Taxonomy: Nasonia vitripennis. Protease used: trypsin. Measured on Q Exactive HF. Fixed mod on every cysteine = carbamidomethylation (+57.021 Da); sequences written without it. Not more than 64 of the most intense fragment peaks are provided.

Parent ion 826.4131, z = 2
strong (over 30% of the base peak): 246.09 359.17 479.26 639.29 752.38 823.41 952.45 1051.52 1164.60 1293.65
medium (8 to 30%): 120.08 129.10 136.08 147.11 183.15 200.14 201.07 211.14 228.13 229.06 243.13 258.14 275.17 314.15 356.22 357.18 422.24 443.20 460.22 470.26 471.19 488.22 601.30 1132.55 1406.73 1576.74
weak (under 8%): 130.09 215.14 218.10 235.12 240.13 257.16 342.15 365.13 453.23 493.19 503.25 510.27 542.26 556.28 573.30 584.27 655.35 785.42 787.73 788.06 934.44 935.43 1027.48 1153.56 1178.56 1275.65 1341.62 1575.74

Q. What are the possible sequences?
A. MNLELVEALCGFQK (prob. 0.99)

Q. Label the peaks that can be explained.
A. 246.09 b2; 952.45 y8; 1051.52 y9; 1164.60 y10; 639.29 y5; 359.17 b3; 823.41 y7; 752.38 y6; 479.26 y4; 1293.65 y11; 488.22 b4; 243.13 int(LE); 120.08 imm F; 228.13 int(NL); 357.18 int(NLE); 1406.73 y12; 258.14 y2-NH3; 147.11 y1; 471.19 b4-NH3; 356.22 int(LEL); 601.30 b5; 129.10 y1-H2O; 229.06 b2-NH3; 275.17 y2; 200.14 int(NL-CO); 422.24 y3; 460.22 a4; 934.44 y8-H2O; 584.27 b5-NH3; 130.09 y1-NH3; 215.14 int(LE-CO); 257.16 y2-H2O; 365.13 int(CGF); 935.43 y8-NH3; 1275.65 y11-H2O; 342.15 b3-NH3; 493.19 int(CGFQ); 218.10 a2

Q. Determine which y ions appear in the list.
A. y1, y2, y3, y4, y5, y6, y7, y8, y9, y10, y11 and y12.